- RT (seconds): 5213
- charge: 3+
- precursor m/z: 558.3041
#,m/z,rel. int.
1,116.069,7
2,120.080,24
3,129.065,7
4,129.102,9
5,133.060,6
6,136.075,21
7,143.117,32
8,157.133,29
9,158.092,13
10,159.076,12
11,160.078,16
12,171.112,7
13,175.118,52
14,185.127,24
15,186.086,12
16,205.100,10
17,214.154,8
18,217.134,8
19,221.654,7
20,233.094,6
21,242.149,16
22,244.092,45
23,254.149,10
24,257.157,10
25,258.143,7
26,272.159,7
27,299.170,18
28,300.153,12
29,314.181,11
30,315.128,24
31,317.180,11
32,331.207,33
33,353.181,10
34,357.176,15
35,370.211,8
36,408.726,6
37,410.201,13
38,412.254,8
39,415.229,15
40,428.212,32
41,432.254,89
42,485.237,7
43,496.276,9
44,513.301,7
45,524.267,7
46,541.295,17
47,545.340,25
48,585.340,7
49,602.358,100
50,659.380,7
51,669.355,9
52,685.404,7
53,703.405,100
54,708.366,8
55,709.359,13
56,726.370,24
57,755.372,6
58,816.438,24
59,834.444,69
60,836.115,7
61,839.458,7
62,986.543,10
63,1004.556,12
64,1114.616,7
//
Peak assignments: {"y1 +R": 175.12, "y3 +GV": 331.21, "y4 +T": 432.25, "y5 +I": 545.34, "y6 +G": 602.36, "y7 +T": 703.41, "y8 +M": 834.44, "y10 +GI": 1004.56, "b2 +LA": 185.13, "b3 +D": 300.15, "b4 +Q": 428.21, "b5 +I": 541.30, "b6 +Q": 669.36, "b7 +G": 726.37, "b8 +I": 839.46, "y1-17": 158.09, "y2-17": 257.16, "y3-17": 314.18, "y4-17": 415.23, "y8-18": 816.44, "y8-18^2": 408.73, "y10-18": 986.54, "b4-18": 410.20, "b5-17": 524.27, "b7-18": 708.37, "a2": 157.13, "a3": 272.16, "a5": 513.30, "internal GI-28": 143.12, "internal TG": 159.08, "internal GI": 171.11, "internal QG": 186.09, "internal MT-28": 205.10, "internal QI-28": 214.15, "internal MT": 233.09, "internal QI": 242.15, "internal DQ": 244.09, "internal TGV": 258.14, "internal IQG": 299.17, "internal ADQ": 315.13, "internal DQI": 357.18, "internal IQGI": 412.25}
Ranked matches:
#1 LADQIQGIMTGITGVR | firm, 99%
Mods: none; Theoretical neutral mass: 1671.8978 Da; Matched intensity: 82%; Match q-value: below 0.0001; Neutral mass: 1671.890 Da

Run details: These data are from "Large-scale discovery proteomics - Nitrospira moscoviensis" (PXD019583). Sample: Nitrospira moscoviensis. Soluble proteins: bead/sonication lysis, TCA precipitation, urea, DTT/IAM, trypsin, high pH RP fractionation (8 fractions). Membranes: French press, ultracentrifugation, DDM solubilisation, LysC/trypsin/chymotrypsin digests, Oasis HLB. Nano-LC DDA on Q Exactive Plus, duplicate injections. The proteins had been digested by trypsin.